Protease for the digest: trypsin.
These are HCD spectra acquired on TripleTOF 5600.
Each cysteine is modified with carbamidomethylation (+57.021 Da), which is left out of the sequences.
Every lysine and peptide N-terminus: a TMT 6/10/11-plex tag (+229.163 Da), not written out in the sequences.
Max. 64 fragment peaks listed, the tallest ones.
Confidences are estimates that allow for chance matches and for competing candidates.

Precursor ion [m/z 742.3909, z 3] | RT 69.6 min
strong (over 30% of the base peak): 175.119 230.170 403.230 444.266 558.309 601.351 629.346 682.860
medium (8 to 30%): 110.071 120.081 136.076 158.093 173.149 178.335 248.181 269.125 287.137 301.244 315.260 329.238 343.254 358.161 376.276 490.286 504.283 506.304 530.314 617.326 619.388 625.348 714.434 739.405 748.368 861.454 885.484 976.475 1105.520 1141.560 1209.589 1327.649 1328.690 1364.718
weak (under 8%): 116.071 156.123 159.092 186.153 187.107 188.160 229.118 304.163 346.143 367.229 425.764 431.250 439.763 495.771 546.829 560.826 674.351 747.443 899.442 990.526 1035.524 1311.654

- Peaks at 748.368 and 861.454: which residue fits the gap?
  Gap of 113.086 observed, consistent with residue mass 113.084 for leucine or isoleucine (L/I).

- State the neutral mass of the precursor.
  2224.151 Da, where the mass equals 3 times (m/z − 1.00728).

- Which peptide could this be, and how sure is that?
  - HRLQNEIEDLMVDVER [99%]

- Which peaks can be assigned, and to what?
  intact tag: 230.170
y1: 175.119
b9(2+): 682.860
y3: 403.230
b6(2+): 504.283
y7: 861.454
b2-17: 506.304
imm(H): 110.071
y6: 748.368
b10(2+): 739.405
b3-17: 619.388
y1-17: 158.093
b8(2+): 625.348
y9: 1105.520
y8: 976.475
y2-17: 287.137
IED internal: 358.161
b9: 1364.718
y5: 617.326
b1: 367.229
b4-17: 747.443
b9-17(2+): 674.351
b6-17(2+): 495.771
b5-17(2+): 431.250
MVD internal: 346.143
b6-17: 990.526
b5(2+): 439.763
b7(2+): 560.826
y2: 304.163

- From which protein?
  Myosin-6 (MYH6, P13533), residues 1421 to 1436; it is shared, with other genes numbering 1.

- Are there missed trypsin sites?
  It contains 1, located after R2.

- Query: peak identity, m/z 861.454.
  m/z 861.454: y7, the last 7 residues (LMVDVER), charge 1+.